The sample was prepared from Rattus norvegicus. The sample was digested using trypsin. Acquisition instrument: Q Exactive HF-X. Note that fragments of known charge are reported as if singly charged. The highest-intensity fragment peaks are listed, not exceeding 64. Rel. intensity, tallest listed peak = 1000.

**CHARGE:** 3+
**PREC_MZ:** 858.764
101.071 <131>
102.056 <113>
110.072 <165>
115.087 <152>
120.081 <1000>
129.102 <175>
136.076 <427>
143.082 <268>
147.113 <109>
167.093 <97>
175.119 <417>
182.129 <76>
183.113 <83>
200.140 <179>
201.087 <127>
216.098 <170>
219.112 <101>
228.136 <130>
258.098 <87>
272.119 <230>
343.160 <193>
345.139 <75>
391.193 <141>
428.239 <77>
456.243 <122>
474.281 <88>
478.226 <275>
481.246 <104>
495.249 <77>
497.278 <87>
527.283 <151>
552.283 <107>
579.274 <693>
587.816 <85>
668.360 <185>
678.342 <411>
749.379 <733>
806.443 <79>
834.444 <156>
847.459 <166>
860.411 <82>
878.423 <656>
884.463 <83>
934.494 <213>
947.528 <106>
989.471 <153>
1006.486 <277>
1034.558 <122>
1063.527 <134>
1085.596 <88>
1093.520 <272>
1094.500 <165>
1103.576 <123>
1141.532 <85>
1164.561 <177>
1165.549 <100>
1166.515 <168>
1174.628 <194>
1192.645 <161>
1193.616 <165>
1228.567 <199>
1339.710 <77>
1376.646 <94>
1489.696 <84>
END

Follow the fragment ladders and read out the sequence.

Precursor m/z = 858.764, charge = 3+, neutral mass = 2573.270 Da.

y ions read from the C-terminal end; the starting point is water plus a proton (19.018):
y1 175.119: +156.101 = R
y3 391.193: +216.074 = a gap, perhaps D + T, or E + S
y4 478.226: +87.033 = S
y5 579.274: +101.048 = T
y6 678.342: +99.068 = V
y7 749.379: +71.037 = A
y8 878.423: +129.044 = E
y9 1006.486: +128.063 = Q
y10 1093.520: +87.034 = S
y11 1164.561: +71.041 = A
From the end of the y ladder to the whole peptide (MH+): 1409.72 = an unassigned stretch

Here is the b series, read from the N-terminus and starting from a proton (1.007):
b2 143.082: +142.075 = perhaps A + A
b3 272.119: +129.037 = E
b4 343.160: +71.041 = A
b5 456.243: +113.083 = L/I
b6 527.283: +71.040 = A
b? 834.444: +307.161 = an unassigned stretch
b? 947.528: +113.084 = L/I
b? 1034.558: +87.030 = S
b? 1192.645: +158.087 = a gap, perhaps A + S, or G + T
b? 1339.710: +147.065 = F

Given the precursor mass, the b ion at 1339.710 and the y ion at 1164.561 break bonds that are 71.01 apart: A

The steps fix [142.075 Da]EALA[307.161 Da]LS[158.087 Da]FAASQEAVTS[216.074 Da]R, where a mass stands for residues that they leave open. Read L as L or I.

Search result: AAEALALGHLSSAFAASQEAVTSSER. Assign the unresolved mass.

- AA: calculated 142.074, observed 142.075
- LGH: calculated 307.164, observed 307.161
- SA: calculated 158.069, observed 158.087
- SE: calculated 216.075, observed 216.074
The peptide's calculated mass is 2573.272 Da.

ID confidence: 0.99
Peaks accounted for: 101.071 Imm-Q, 102.056 Imm-E, 110.072 Imm-H, 115.087 a2, 120.081 Imm-F, 143.082 b2, 175.119 y1, 201.087 internal-AE, 216.098 internal-SQ, 219.112 internal-AF, 272.119 b3, 343.160 b4, 345.139 internal-SQE, 391.193 y3, 456.243 b5, 478.226 y4, 527.283 b6, 579.274 y5, 587.816 b13-H2O²⁺, 678.342 y6, 749.379 y7, 834.444 b9, 860.411 y8-H2O, 878.423 y8, 947.528 b10, 989.471 y9-NH3, 1006.486 y9, 1034.558 b11, 1093.520 y10, 1103.576 b12-H2O, 1164.561 y11, 1174.628 b13-H2O, 1192.645 b13, 1339.710 b14